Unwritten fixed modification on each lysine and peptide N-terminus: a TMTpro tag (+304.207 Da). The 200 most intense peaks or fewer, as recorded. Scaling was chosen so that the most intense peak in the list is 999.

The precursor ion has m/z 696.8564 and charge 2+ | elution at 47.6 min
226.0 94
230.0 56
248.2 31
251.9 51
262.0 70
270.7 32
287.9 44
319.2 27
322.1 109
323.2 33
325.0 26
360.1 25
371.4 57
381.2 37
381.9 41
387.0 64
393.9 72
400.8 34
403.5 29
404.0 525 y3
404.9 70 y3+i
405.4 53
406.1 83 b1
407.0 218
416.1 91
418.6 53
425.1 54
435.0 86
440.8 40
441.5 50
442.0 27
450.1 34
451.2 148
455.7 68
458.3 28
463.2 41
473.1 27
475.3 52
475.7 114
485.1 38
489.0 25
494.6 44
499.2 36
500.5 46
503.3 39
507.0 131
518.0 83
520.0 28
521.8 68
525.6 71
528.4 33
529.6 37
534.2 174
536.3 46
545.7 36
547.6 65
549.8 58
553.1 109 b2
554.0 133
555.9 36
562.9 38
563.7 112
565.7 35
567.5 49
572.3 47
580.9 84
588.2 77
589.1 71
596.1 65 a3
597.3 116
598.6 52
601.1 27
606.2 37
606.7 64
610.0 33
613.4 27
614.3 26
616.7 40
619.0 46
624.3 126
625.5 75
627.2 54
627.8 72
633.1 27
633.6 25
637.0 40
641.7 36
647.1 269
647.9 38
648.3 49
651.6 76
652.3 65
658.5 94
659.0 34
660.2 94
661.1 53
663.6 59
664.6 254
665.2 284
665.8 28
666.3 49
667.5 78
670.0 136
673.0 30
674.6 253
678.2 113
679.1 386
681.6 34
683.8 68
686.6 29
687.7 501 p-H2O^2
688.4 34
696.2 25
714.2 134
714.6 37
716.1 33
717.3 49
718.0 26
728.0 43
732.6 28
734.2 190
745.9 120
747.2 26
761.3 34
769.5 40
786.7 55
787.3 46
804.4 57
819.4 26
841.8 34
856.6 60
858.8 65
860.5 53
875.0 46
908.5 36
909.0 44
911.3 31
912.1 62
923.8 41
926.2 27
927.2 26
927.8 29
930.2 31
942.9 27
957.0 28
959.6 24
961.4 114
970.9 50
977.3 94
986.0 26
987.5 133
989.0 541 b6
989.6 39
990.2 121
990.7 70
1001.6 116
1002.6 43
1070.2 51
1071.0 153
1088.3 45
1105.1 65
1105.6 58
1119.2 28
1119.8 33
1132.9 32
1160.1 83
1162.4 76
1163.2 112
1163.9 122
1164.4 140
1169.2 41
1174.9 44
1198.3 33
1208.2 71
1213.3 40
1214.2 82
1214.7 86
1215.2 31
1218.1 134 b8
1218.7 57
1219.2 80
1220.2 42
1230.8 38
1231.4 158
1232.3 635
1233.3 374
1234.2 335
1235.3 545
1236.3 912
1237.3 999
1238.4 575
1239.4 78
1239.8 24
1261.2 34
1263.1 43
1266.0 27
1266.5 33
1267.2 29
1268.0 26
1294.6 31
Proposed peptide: TFAYSDTQR
Probability: 90%
Other possibilities: none close
Intensity explained: 11%; Bond coverage: 4 of 8; Residues whose order the peaks leave open: A3-D6, T7-Q8

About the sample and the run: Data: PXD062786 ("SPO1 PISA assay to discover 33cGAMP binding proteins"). This sample is of Bacillus phage SPO1 origin. The sample: material: phage-infected cell lysate; extract: soluble protein after heat treatment (PISA); multiplexed conditions: buffer control, 3′3′-cGAMP 200 µM, 3′3′-cGG 200 µM; heat gradient 48–58 °C. Digestion enzyme: trypsin. Spectra from Orbitrap Eclipse, fragmentation method CID. Fragments were measured at unit resolution, so match them within 0.5 m/z.